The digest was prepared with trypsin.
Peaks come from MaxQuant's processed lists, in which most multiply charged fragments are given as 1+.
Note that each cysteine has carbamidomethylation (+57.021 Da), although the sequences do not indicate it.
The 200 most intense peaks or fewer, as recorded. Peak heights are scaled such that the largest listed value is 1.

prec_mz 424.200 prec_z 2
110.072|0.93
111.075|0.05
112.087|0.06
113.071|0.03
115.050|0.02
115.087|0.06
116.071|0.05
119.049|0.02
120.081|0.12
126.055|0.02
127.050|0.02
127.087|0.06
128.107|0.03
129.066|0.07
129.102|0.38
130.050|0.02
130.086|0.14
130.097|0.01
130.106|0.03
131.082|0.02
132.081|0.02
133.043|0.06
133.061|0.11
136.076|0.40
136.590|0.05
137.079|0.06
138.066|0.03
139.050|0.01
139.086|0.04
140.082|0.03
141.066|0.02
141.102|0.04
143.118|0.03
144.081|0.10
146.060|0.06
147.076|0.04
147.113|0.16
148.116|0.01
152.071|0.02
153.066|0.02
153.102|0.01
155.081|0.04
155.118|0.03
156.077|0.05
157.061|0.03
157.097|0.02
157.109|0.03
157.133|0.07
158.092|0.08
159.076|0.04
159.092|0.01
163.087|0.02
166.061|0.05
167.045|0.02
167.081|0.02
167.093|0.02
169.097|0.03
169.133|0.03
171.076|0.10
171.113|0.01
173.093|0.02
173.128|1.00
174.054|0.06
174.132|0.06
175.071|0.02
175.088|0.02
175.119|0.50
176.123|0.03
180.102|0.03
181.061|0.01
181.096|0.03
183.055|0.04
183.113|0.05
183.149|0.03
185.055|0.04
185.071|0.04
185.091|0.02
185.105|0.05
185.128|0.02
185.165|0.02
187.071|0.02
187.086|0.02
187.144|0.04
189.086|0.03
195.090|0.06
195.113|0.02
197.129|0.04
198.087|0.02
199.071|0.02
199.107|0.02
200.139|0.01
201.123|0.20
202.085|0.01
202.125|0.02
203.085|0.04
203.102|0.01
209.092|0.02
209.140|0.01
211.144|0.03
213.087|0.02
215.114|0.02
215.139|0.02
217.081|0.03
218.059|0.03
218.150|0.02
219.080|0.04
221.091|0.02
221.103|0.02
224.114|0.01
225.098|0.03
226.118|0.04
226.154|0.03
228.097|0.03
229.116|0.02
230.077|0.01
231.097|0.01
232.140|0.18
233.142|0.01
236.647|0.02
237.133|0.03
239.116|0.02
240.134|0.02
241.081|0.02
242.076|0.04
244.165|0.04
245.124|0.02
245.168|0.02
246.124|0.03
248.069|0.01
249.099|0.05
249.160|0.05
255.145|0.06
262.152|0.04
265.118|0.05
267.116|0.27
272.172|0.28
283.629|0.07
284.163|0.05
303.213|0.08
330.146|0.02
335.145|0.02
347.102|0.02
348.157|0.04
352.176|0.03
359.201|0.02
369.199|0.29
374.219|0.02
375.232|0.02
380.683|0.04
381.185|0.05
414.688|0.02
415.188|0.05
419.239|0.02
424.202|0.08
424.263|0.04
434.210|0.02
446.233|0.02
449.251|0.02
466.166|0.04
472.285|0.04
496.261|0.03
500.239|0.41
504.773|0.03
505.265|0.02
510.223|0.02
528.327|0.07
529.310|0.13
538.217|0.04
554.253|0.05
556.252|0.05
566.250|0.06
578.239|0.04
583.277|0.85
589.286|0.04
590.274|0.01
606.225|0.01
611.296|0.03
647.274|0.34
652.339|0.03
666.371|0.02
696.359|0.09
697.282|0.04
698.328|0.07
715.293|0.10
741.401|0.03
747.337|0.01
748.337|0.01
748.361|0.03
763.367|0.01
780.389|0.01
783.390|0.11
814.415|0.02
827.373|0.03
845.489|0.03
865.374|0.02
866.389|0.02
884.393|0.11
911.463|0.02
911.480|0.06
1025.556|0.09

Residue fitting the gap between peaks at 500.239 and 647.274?
The difference is 147.035, which corresponds to methionine (M) with oxidation, residue mass 147.035.

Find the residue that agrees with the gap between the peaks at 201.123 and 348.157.
Observed 147.034, residue mass 147.035, matched to methionine (M) with oxidation.

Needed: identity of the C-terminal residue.
The residue is arginine (R).

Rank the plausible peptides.
SLM(+15.99)MHGR
Probability correct: 0.99
Alternative assignments: n/a

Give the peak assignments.
y1: 175.119
y2: 232.140
y3: 369.199
y4: 500.239
y5: 647.274
y6²⁺: 380.683
b2: 201.123
b3: 348.157
y1-H2O: 157.109
y1-NH3: 158.092
y2-NH3: 215.114
y3-NH3: 352.176
y5-CH4SO: 583.277
y6-CH4SO: 696.359
b2-H2O: 183.113
b3-H2O: 330.146
a2: 173.128
p²⁺: 424.202
Imm-H: 110.072
Imm-R-NH3: 112.087
Imm-H 13C: 111.075
a2 13C: 174.132
y1 13C: 176.123
b2 13C: 202.125
y2 13C: 233.142

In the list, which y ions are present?
y1, y2, y3, y4, y5 and y6.

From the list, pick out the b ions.
b2 and b3.